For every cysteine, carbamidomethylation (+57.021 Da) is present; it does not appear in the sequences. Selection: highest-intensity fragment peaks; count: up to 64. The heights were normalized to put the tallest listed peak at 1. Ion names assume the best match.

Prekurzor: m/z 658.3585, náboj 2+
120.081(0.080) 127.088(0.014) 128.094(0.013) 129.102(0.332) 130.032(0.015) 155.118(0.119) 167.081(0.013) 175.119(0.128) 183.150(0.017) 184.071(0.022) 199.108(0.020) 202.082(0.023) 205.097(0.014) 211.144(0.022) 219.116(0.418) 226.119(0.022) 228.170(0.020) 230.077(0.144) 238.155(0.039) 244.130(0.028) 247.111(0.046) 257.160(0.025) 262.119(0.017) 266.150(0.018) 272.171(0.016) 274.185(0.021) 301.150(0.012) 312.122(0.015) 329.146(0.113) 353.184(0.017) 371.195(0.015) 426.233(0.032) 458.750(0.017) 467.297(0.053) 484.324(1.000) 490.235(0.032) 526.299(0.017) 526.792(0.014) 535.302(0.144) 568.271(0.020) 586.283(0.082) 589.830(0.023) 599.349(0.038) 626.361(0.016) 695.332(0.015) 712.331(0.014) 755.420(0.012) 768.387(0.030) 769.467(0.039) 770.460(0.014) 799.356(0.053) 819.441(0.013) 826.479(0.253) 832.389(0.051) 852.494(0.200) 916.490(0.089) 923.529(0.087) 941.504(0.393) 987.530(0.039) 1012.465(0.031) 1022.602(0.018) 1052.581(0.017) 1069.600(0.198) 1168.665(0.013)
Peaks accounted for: 175.119 = y1, 183.150 = int PL-CO, 211.144 = int PL, 219.116 = a2, 228.170 = int VK, 230.077 = int DGG, 244.130 = int KD, 247.111 = b2, 257.160 = y2-NH3, 274.185 = y2, 301.150 = int KDG, 426.233 = b4-CH4SO, 467.297 = y4-NH3, 484.324 = y4, 490.235 = b4, 526.299 = y10-H2O++, 526.792 = y10-NH3++, 535.302 = y10++, 599.349 = y5, 768.387 = b8-CH4SO, 826.479 = y8, 832.389 = b8, 941.504 = y9, 1052.581 = y10-NH3, 1069.600 = y10, 1168.665 = y11
ID: M(ox)VKDGGIDPLVR - 0.90
PTMs: oxidation on M1
Intensity explained: 65%
Backbone bonds with an ion: 8 of 11
Residues whose order the peaks leave open: G5-I7, P9-L10

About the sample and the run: The sample comes from Homo sapiens. The proteins underwent trypsin digestion. The fragmentation method was HCD.